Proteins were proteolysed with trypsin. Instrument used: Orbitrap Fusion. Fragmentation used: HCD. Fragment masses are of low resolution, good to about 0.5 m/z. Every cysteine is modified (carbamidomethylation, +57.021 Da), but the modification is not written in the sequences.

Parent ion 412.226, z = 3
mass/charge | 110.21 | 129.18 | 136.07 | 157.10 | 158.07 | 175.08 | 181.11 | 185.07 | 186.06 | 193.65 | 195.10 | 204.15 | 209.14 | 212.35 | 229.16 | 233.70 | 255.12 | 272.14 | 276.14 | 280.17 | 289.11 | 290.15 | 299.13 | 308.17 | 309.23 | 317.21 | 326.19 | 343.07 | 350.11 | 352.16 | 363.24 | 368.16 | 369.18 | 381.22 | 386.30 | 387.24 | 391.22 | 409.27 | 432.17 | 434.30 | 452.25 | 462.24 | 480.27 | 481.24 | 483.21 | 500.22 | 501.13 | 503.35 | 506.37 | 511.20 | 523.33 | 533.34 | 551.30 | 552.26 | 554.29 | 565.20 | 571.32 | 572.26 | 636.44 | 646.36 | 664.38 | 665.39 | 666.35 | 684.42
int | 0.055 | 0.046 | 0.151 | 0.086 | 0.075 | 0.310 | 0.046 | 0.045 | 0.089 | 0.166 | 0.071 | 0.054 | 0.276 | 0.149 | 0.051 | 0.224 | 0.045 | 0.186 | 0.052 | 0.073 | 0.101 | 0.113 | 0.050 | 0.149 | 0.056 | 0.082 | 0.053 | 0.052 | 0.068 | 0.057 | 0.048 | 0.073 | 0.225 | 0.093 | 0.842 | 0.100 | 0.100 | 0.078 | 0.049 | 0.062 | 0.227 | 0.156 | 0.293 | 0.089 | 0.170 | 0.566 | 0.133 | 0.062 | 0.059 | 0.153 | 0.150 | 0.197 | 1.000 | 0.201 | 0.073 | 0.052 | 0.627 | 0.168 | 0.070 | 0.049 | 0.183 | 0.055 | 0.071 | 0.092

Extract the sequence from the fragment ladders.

A precursor at m/z 412.226 with charge 3+ means a neutral mass of 1233.656 Da.

The y ions, taken from the C-terminus, build up from water plus a proton (19.018):
y1 175.08: +156.06 = R
y2 289.11: +114.03 = N
y3 386.30: +97.19 = P
y4 500.22: +113.92 = N
y5 571.32: +71.10 = A
y6 684.42: +113.10 = L/I
Between the last y ion and the whole peptide (MH+): 550.24 = an unresolved gap

b ladder (N-terminus first), start = proton (1.007):
b2 209.14: +208.13 = maybe A + H; order not shown
b3 308.17: +99.03 = V
b4 409.27: +101.10 = T
b5 480.27: +71.00 = A
b6 551.30: +71.03 = A
b7 664.38: +113.08 = L/I

What the steps support is <208.13>VTAALANPNR; they leave the rest open. L = Leu or Ile.

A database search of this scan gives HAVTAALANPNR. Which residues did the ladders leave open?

The gap of 208.13 is HA, calculated 208.096.
The peptide's calculated mass is 1233.658 Da.

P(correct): 0.99
Labelled peaks:
175.08	y1+
289.11	y2+
386.30	y3+
193.65	y3++
500.22	y4+
571.32	y5+
684.42	y6+
209.14	b2+
308.17	b3+
409.27	b4+
480.27	b5+
551.30	b6+
276.14	b6++
664.38	b7+
157.10	y1-H2O+
272.14	y2-NH3+
369.18	y3-NH3+
483.21	y4-NH3+
554.29	y5-NH3+
290.15	b3-H2O+
391.22	b4-H2O+
462.24	b5-H2O+
646.36	b7-H2O+
181.11	a2+
280.17	a3+
381.22	a4+
452.25	a5+
387.24	y3+ M+1
481.24	b5+ M+1
501.13	y4+ M+1
552.26	b6+ M+1
572.26	y5+ M+1
665.39	b7+ M+1